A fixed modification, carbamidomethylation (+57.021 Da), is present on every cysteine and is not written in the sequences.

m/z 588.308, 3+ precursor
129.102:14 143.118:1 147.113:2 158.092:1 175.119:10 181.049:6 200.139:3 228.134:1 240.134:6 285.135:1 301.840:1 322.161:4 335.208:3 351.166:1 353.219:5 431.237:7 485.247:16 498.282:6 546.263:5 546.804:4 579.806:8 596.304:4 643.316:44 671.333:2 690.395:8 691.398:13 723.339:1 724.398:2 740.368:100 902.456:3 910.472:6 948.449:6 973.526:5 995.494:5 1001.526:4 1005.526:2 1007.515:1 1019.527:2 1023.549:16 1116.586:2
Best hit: [Gln->pyro-Glu]-QKIQDKEGIPPDQQR [0.99]
Monoisotopic mass: 1761.9010 Da
Matched intensity: 65%
Bond coverage: 10 of 14
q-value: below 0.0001
Neutral mass: 1761.902 Da
Order not shown by the fragments: Q1-K2, Q4-D5, E7-G8
Ions assigned: [(158.092, "y(1)-NH3"), (175.119, "y(1)"), (240.134, "b(2)"), (322.161, "y(5)^2"), (335.208, "b(3)-H2O"), (353.219, "b(3)"), (431.237, "y(3)"), (546.263, "y(4)"), (596.304, "b(5)"), (643.316, "y(5)"), (723.339, "y(6)-NH3"), (724.398, "b(6)"), (740.368, "y(6)"), (910.472, "b(8)"), (1005.526, "b(9)-H2O"), (1023.549, "b(9)")]

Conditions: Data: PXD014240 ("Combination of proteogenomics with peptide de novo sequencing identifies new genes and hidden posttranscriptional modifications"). The biological material was derived from Sordaria macrospora. Sample conditions: strain: R19027 (wild type); genotype: wild type; genome: PRJNA391581; material: mycelium; time: 7 days; medium: BMM liquid medium; method: trypsin digestion, pH 8. The proteins were cleaved with trypsin.